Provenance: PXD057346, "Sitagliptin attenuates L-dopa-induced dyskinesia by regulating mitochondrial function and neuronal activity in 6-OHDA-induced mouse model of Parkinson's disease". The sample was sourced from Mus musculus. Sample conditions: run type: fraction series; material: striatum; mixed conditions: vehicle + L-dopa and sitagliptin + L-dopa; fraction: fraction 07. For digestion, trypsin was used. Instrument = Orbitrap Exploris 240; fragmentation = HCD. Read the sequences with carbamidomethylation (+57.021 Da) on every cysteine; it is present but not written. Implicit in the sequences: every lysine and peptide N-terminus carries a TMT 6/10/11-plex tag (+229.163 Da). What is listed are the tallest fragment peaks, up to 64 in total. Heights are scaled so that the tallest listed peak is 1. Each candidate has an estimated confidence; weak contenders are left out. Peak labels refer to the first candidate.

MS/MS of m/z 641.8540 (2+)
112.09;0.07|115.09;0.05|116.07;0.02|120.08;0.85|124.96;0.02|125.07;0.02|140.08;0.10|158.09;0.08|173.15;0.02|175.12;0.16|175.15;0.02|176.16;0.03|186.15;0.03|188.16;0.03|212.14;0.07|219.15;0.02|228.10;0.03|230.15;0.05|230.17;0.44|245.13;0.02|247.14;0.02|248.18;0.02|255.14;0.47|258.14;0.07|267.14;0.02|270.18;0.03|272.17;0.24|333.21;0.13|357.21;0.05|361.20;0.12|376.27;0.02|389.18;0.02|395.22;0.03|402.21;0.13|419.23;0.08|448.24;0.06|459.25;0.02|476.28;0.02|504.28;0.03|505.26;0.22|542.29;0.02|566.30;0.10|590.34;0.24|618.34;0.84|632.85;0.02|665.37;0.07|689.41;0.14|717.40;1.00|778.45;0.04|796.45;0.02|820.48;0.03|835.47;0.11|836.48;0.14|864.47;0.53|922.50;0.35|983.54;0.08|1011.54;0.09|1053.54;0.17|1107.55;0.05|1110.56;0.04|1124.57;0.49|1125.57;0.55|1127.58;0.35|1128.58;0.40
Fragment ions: y1 +R at 175.12 | y2 +P at 272.17 | y3 +F at 419.23 | y4 +F at 566.30 | y5 +V at 665.37 | y6 +L at 778.45 | y7 +G at 835.47 | y8 +S at 922.50 | b1 +M at 361.20 | b2 +S at 448.24 | b3 +G at 505.26 | b4 +L at 618.34 | b5 +V at 717.40 | b6 +F at 864.47 | b7 +F at 1011.54 | y1-NH3 at 158.09 | y2-NH3 at 255.14 | y3-NH3 at 402.21 | a1 at 333.21 | a4 at 590.34 | a5 at 689.41 | a6 at 836.48 | a7 at 983.54 | precursor-H2O++ at 632.85 | int VF-CO at 219.15 | int FP at 245.13 | int VF at 247.14 | int SGL at 258.14 | int GLV at 270.18 | int SGLV at 357.21 | immonium R-NH3 at 112.09 | immonium F at 120.08 | whole tag at 230.17
Assignment: MSGLVFFPR [secure]
Theoretical neutral mass: 1281.7107 Da | Mass error: -13.4 ppm | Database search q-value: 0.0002 | From protein: Nuclease EXOG, mitochondrial (Exog, Q8C163) | Location: 275-283 | Protein's organism: Mus musculus | Measured neutral mass: 1281.693 Da